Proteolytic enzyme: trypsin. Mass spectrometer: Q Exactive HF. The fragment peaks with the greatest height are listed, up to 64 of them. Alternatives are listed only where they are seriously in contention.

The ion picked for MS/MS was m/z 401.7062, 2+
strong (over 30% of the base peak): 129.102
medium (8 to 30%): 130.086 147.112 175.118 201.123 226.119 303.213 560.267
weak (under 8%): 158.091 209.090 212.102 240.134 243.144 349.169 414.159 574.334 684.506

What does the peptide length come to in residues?
It has 7 residues.

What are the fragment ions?
* 147.112 = y1 +K
* 349.169 = y3 +SD
* 560.267 = y5 +PN
* 243.144 = b2 +KN
* 129.102 = y1-H2O
* 130.086 = y1-NH3
* 226.119 = b2-NH3
* 414.159 = int(PNSD)

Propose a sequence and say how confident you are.
KNPNSDK (0.95)

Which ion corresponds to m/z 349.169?
The identity of the m/z 349.169 peak is y3: the last 3 residues (SDK), charge 1+.

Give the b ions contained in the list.
b2.

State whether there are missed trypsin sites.
Missed cleavages: 1; C-terminal to K1.